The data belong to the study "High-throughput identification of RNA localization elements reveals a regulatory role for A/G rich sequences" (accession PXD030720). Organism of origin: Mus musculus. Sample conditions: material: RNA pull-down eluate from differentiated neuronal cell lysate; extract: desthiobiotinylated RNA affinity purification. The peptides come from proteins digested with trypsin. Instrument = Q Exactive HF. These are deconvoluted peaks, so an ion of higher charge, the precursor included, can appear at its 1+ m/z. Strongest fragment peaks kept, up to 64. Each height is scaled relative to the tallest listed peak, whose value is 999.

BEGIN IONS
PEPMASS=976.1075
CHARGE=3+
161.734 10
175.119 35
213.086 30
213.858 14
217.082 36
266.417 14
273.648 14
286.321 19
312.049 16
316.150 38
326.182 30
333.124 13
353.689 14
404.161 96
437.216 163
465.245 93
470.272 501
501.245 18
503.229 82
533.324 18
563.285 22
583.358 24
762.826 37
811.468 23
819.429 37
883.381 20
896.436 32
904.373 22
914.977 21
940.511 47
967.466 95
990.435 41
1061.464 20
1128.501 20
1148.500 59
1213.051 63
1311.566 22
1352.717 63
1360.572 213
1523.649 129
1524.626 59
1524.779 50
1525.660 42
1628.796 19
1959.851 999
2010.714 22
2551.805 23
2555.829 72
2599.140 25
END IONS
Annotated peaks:
  1959.851 y17
  437.216 internal PPGGQ
  1523.649 y12
  404.161 b4
  967.466 b11
  465.245 internal PAPAGA
  503.229 b5
  1148.500 y9
  990.435 y7
  175.119 y1
  896.436 b10
  213.086 internal PD
  1311.566 y10
  1061.464 y8
  1128.501 y21++
  883.381 y15++
  501.245 y3
  333.124 b3
Matches:
1. M(+15.99)GQAVPAPAGAPPGGQPDYSAAW(+31.99)AEYYR, 85%
2. other, 15%
Modifications: oxidation on M1 and dioxidation on W23 | Chemical formula: C130H184N34O42S | Monoisotopic mass: 2925.3028 Da | Share of listed intensity explained: 55% | Cleavages seen: 14 of 27 | Taxon: Mus musculus